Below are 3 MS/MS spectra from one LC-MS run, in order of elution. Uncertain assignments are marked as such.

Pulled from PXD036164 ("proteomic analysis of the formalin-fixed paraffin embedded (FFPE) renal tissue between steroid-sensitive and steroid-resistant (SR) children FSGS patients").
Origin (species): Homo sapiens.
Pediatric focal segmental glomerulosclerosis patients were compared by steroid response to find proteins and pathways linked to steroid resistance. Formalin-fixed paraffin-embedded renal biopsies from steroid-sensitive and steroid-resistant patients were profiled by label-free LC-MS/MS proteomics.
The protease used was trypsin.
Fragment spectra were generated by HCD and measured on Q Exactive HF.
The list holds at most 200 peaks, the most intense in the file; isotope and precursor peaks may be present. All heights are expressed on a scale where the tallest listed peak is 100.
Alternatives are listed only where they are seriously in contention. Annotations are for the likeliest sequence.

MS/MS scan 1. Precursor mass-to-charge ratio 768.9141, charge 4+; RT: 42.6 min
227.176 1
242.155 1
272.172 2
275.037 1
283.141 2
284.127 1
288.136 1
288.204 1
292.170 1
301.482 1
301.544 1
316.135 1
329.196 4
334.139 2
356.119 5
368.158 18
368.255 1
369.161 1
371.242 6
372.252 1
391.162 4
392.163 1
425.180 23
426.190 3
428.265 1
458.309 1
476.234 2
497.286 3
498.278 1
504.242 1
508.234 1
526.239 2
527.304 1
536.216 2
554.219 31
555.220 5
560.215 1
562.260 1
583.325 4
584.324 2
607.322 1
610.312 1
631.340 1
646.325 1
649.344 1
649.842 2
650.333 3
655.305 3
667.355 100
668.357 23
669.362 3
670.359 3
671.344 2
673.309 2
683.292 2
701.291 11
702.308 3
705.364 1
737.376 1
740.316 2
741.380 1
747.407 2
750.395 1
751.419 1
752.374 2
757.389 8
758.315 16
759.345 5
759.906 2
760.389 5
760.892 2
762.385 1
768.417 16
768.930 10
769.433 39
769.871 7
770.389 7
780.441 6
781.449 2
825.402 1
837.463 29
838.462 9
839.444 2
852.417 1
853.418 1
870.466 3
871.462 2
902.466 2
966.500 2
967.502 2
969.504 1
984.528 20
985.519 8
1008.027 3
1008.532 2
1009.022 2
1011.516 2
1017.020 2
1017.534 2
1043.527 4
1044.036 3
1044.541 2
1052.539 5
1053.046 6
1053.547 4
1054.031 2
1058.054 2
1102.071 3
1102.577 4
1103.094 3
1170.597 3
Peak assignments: no ion series assigned
Match: unknown
Precursor neutral mass: 3071.627 Da

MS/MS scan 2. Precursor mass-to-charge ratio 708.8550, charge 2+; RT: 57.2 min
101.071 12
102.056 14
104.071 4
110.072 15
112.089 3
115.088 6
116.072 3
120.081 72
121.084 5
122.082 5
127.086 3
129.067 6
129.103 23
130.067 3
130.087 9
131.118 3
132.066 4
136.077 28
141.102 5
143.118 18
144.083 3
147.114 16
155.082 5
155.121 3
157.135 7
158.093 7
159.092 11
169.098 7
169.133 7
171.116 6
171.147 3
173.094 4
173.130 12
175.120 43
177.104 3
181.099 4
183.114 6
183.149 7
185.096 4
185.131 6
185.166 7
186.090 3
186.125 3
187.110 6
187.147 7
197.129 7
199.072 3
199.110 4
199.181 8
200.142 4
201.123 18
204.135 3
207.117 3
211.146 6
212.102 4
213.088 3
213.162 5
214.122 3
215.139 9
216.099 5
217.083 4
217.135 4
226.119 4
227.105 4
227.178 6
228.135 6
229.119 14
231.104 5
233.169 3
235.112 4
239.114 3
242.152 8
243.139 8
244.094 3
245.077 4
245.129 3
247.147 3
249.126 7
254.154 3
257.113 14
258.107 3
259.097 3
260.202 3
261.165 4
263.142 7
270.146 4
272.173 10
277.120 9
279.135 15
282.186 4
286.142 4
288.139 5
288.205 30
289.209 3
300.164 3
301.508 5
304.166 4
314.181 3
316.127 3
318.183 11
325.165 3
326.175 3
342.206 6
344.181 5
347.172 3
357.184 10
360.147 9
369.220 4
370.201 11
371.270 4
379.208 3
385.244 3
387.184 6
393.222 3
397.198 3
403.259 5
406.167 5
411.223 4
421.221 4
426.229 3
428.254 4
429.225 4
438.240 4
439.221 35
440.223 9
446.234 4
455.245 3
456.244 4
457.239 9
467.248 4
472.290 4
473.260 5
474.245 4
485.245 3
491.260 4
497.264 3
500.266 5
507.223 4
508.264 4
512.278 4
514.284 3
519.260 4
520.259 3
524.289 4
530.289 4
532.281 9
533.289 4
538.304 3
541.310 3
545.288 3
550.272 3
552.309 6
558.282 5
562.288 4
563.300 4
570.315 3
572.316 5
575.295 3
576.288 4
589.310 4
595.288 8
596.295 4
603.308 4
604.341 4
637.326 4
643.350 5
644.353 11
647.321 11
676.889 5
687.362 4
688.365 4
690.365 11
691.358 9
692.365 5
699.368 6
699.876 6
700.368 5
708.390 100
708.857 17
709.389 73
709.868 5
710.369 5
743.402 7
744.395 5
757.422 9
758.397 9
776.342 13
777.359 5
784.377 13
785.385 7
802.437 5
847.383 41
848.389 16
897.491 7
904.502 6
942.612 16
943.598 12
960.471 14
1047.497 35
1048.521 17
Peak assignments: y1+ 175.12 | y2+ 288.21 | y4+ 532.28 | y6+ 776.34 | y7+ 847.38 | y8+ 960.47 | y9+ 1047.50 | y11++ 637.33 | b2+ 257.11 | b3+ 370.20 | b4+ 457.24 | b5+ 570.32 | y1-NH3+ 158.09 | b4-H2O+ 439.22 | b5-H2O+ 552.31 | a2+ 229.12 | a3+ 342.21 | internal ISIA 385.24 | immonium E 102.06 | y2+ M+1 289.21 | b4-H2O+ M+1 440.22 | y4+ M+1 533.29 | y7+ M+1 848.39
Match: [+27.9949]-DIISIAEDEDLR
Confidence in the match: good
Precursor neutral mass: 1415.695 Da

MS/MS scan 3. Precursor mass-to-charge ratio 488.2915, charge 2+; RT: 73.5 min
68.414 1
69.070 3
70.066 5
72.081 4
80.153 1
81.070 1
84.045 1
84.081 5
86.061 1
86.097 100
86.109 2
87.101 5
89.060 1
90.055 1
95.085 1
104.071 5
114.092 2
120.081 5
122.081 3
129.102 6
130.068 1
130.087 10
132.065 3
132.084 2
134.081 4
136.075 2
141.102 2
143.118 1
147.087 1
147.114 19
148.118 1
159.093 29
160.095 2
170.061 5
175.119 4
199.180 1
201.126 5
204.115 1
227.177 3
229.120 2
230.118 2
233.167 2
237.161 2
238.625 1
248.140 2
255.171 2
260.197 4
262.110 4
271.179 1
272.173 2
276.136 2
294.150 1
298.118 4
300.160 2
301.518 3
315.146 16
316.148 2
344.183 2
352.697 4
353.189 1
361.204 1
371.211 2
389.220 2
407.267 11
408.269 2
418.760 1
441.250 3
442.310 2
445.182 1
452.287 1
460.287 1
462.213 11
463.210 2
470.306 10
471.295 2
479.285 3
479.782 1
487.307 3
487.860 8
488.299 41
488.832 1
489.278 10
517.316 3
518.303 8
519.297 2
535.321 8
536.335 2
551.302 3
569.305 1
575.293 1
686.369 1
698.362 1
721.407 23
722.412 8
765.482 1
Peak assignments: y1+ 147.11 | y2+ 260.20 | y3+ 407.27 | y4+ 535.32 | y5+ 721.41 | y5++ 361.20 | b2+ 255.17 | b3+ 441.25 | b4+ 569.31 | y1-H2O+ 129.10 | y1-NH3+ 130.09 | y4-H2O+ 517.32 | y4-NH3+ 518.30 | y5-NH3++ 352.70 | b2-H2O+ 237.16 | b4-H2O+ 551.30 | b5-H2O+ 698.36 | a1+ 114.09 | a2+ 227.18 | precursor-H2O++ 479.29 | internal QF-CO 248.14 | internal QF 276.14 | internal WQ 315.15 | internal QFI 389.22 | internal WQF 462.21 | immonium Q-NH3 84.05 | immonium K-NH3 84.08 | immonium L/I 86.10 | immonium F 120.08 | immonium W 159.09 | immonium L/I M+1 87.10 | y1+ M+1 148.12 | immonium W M+1 160.10 | internal WQ M+1 316.15 | y3+ M+1 408.27 | precursor-H2O++ M+1 479.78 | y5+ M+1 722.41
Match: [+27.9949]-IIWQFIK
Confidence in the match: good
Precursor neutral mass: 974.568 Da